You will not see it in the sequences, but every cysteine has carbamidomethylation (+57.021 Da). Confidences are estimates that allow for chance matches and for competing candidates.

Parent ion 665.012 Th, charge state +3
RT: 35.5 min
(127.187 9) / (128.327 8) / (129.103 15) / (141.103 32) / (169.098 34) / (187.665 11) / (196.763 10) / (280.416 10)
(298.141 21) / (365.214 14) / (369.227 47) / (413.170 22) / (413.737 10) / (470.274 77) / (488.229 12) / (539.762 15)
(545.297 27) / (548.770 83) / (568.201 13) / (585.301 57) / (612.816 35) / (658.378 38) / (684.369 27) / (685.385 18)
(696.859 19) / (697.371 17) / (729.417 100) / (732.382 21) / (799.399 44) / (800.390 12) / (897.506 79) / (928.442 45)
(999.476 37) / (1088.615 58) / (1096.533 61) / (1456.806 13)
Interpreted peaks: y3 369.227, y4 470.274, y5 585.301, y6 684.369, y7 799.399, y8 928.442, y9 999.476, y10 1096.533, y10^2+ 548.770, b5 545.297, b6 658.378, b7 729.417, b7^2+ 365.214, b8^2+ 413.737, b9 897.506, y10-H2O^2+ 539.762, internal AP-CO 141.103, internal AP 169.098, internal PAE 298.141, internal PAED 413.170
Suggested sequence: KESSIIAPAPAEDVDTPPR - 0.99
Modifications: none
Molecular formula: C86H141N23O31
Monoisotopic mass: 1992.0164 Da
Bond coverage: 12 of 18
Species: Homo sapiens
Measured neutral mass: 1992.014 Da
Peptide ends: one end was not made by the enzyme
Residues the ladder does not order: K1-I5, P17-R19

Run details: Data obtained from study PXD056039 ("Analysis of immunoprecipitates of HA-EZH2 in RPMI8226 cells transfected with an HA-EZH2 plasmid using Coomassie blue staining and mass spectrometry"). Taxon: Homo sapiens. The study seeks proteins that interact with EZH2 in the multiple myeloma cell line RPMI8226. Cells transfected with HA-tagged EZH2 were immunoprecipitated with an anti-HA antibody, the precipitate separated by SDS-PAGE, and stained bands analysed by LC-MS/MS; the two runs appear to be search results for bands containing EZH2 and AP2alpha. Experimental condition: strain: RPMI8226; material: myeloma cell line immunoprecipitate; genotype: transfected with HA-EZH2 plasmid; treatment: anti-HA immunoprecipitation (bait HA-EZH2); extract: anti-HA immunoprecipitate, SDS-PAGE gel band, trypsin digest. Proteins were cut into peptides with trypsin. Spectra from LTQ Orbitrap, fragmentation method HCD.